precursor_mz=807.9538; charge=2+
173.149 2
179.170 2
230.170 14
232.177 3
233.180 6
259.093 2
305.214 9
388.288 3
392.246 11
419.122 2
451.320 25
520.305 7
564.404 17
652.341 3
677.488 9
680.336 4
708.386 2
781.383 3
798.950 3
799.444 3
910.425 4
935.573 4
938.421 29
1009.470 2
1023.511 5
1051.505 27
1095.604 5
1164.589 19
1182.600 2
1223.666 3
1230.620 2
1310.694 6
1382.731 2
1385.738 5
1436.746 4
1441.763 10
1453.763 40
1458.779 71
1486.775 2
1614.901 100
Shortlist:
1. [+304.2071]-SQC[+57.0215]EEILK[+304.2071]: 0.99
Formula: C57[13C]14H121N13[15N]4O22S | Calculated monoisotopic mass: 1613.8944 Da | Precursor error: -0.8 ppm | Cleavages seen: 6 of 7 | Protein match: 3'(2'),5'-bisphosphate nucleotidase 1 (BPNT1, A0A9F3QTQ8) | Location: 90-97 | Species: Python bivittatus
Labelled peaks: y1 451.320, y2 564.404, y3 677.488, y5 935.573, y6 1095.604, y7 1223.666, b1 392.246, b2 520.305, b3 680.336, b5 938.421, b6 1051.505, b7 1164.589, a3 652.341, a5 910.425, a6 1023.511, prec-H2O++ 798.950, prec-NH3++ 799.444, prec 1614.901, int. C[+57.0215]EE 419.122, intact tag 305.214

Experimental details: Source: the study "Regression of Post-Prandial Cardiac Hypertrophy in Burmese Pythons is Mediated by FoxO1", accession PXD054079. The sample originates from Python bivittatus. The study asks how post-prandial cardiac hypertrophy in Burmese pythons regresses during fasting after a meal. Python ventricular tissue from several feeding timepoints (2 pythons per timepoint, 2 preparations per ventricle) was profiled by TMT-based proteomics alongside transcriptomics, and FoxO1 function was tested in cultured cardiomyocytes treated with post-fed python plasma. Conditions of this sample: material: heart ventricle tissue; mixed: pooled feeding timepoints (TMT multiplex). Digestion of the proteins employed trypsin. Spectrometer: Q Exactive HF-X. Where isotope peaks gave a fragment's charge, it was converted to its singly charged m/z.